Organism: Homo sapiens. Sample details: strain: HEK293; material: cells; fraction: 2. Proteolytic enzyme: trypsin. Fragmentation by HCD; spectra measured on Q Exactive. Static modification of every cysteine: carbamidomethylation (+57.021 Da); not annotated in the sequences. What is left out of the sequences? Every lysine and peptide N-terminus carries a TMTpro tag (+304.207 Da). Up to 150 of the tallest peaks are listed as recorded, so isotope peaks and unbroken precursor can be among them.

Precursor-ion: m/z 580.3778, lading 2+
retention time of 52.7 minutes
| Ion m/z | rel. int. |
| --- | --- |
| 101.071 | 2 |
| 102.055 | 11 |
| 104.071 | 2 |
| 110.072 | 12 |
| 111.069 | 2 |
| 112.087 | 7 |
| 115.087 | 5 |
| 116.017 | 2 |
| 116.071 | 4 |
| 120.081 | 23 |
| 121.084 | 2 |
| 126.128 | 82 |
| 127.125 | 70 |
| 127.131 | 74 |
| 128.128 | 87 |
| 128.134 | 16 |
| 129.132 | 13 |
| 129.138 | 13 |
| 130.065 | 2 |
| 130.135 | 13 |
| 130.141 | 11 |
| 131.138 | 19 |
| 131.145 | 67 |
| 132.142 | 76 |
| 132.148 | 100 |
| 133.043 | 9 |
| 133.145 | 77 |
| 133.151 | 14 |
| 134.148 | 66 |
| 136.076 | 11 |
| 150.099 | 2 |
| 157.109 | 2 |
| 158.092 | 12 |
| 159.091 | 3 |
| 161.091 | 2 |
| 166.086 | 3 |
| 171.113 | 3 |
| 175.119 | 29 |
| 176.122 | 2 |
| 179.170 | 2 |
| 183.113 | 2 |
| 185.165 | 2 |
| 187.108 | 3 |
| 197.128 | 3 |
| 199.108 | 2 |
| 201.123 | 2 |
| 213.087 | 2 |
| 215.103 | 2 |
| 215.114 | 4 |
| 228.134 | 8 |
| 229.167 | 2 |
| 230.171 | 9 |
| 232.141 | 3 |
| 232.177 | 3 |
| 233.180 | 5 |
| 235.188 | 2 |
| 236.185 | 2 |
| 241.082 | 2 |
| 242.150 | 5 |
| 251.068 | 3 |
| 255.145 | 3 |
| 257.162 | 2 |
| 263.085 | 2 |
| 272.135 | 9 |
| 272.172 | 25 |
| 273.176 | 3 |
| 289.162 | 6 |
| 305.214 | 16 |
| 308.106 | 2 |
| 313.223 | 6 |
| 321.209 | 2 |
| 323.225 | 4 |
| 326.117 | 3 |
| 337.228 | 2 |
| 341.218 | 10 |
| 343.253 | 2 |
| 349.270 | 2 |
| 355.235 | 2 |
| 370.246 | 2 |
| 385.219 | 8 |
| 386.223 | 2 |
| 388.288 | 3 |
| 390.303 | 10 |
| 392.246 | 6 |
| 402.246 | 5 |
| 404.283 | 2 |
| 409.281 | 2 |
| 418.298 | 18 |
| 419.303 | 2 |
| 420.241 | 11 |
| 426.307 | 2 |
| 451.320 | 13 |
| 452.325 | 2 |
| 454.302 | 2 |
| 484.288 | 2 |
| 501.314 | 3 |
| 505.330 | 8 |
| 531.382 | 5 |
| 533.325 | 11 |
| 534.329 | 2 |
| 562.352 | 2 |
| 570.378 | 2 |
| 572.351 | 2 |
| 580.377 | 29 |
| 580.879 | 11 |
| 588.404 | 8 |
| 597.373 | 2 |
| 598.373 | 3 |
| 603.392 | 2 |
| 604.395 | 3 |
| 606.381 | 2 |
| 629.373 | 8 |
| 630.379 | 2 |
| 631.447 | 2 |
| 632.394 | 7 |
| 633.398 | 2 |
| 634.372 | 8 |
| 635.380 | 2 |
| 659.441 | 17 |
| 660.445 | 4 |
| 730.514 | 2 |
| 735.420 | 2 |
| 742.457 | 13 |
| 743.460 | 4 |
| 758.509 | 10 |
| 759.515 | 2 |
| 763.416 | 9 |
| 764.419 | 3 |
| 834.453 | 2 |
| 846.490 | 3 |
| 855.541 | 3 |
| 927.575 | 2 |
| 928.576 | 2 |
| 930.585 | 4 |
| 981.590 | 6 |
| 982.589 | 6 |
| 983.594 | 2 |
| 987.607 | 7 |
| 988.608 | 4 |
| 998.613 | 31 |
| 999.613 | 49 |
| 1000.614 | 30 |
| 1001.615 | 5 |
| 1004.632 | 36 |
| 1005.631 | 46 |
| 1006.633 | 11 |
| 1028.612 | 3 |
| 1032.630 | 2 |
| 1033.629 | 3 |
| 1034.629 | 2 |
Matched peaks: 175.119 = y1 +R | 232.141 = y2 +G | 289.162 = y3 +G | 402.246 = y4 +I | 501.314 = y5 +V | 572.351 = y6 +A | 629.373 = y7 +G | 742.457 = y8 +I | 418.298 = b1 +I | 531.382 = b2 +I | 588.404 = b3 +G | 659.441 = b4 +A | 758.509 = b5 +V | 157.109 = y1-18 | 158.092 = y1-17 | 215.114 = y2-17 | 272.135 = y3-17 | 385.219 = y4-17 | 484.288 = y5-17 | 390.303 = a1 | 631.447 = a4 | 730.514 = a5 | 580.377 = precursor(2+) | 228.134 = GAV internal | 242.150 = IGA internal | 341.218 = IGAV internal | 112.087 = imm R-17 | 305.214 = intact tag | 126.128 = reporter | 127.125 = reporter | 127.131 = reporter | 128.128 = reporter | 128.134 = reporter | 129.132 = reporter | 129.138 = reporter | 130.135 = reporter | 130.141 = reporter | 131.138 = reporter | 131.145 = reporter | 132.142 = reporter | 132.148 = reporter | 133.145 = reporter | 133.151 = reporter | 134.148 = reporter | 176.122 = y1+i | 386.223 = y4-17+i | 419.303 = b1+i | 580.879 = precursor(2+)+i | 630.379 = y7+i | 660.445 = b4+i | 743.460 = y8+i | 759.515 = b5+i
Ranking: {"IIGAVIGGR": 0.99}
PTMs: only the fixed ones
Molecular formula: C46[13C]7H95N13[15N]2O13
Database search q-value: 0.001
Source protein: Exportin-7 (XPO7, Q9UIA9)
Peptide ends: one end was not made by the enzyme